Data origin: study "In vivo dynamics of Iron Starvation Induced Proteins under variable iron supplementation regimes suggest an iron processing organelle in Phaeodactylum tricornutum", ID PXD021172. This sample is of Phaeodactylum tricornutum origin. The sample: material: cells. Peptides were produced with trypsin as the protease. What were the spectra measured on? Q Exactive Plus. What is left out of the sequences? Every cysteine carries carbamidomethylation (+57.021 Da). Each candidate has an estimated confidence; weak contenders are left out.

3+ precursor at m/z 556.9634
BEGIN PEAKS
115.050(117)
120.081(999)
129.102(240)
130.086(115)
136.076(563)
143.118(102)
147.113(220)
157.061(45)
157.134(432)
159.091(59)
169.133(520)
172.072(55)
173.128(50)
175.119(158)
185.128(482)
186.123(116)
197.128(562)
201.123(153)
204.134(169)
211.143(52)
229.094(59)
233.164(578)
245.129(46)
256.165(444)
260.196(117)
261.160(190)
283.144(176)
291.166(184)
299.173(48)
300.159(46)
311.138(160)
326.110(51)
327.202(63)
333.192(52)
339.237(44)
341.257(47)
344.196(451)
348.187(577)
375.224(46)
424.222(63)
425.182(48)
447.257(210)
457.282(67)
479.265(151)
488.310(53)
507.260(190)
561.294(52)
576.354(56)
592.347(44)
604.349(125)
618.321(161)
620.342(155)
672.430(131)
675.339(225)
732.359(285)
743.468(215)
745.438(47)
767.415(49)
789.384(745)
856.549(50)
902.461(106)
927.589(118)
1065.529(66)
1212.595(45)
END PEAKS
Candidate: LFPVFYLGGGGNVGSGK 0.99
Modifications: none
Error: +0.7 ppm
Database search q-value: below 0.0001
Species: Phaeodactylum tricornutum
Observed mass: 1667.868 Da
Order taken from the database: L1-F2, P3-V4
What each peak is: imm(F) 120.081, y10 789.384, a2 233.164, y4 348.187, imm(Y) 136.076, int(PV) 197.128, int(PV-CO) 169.133, int(FPV) 344.196, y9 732.359, y1-H2O 129.102, y8 675.339, y1 147.113, y5 447.257, b2 261.160, int(PVFY) 507.260, y3 291.166, int(FY-CO) 283.144, y2 204.134, y7 618.321, int(FY) 311.138, int(PVFYL) 620.342, b5 604.349, int(GG) 115.050, y2-H2O 186.123, y1-NH3 130.086, y11 902.461, b4 457.282, y12 1065.529, int(FYL) 424.222, int(GGN) 229.094, a5 576.354, int(GN) 172.072, y6 561.294, b6 767.415, int(FP) 245.129, y13 1212.595